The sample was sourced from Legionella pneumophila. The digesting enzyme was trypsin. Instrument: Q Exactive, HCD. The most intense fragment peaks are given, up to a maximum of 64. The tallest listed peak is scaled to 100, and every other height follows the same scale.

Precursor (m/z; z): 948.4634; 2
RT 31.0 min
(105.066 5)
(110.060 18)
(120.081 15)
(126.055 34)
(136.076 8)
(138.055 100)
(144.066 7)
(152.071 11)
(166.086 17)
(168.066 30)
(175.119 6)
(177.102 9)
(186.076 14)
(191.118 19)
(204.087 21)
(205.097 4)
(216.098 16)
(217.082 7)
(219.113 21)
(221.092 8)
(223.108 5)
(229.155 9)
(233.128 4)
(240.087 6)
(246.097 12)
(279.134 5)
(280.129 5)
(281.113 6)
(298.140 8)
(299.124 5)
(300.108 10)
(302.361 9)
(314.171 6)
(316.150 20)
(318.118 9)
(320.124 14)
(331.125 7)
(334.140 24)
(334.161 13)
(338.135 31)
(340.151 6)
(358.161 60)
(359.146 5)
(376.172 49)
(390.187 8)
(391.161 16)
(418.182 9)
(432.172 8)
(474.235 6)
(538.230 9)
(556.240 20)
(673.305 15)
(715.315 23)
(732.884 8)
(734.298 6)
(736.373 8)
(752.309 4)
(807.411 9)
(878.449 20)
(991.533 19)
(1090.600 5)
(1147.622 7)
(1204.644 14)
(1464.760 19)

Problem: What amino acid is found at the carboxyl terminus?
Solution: R (arginine).

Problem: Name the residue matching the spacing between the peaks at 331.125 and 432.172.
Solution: The two peaks differ by 101.047; this matches threonine (T), residue mass 101.048.

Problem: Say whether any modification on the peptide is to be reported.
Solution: Nope.

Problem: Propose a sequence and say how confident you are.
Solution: SQDTPYGGVIAANQATFR, probability 99%

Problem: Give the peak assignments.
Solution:
120.081,immonium F
136.076,immonium Y
175.119,y1
216.098,b2
331.125,b3
432.172,b4
732.884,y14 2+
736.373,y6
807.411,y7
878.449,y8
991.533,y9
1090.600,y10
1147.622,y11
1204.644,y12
1464.760,y14

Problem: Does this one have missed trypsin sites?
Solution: None.

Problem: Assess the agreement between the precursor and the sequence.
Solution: theoretical_mz=948.4659; error=-2.7 ppm.

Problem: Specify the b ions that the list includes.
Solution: b2, b3 and b4.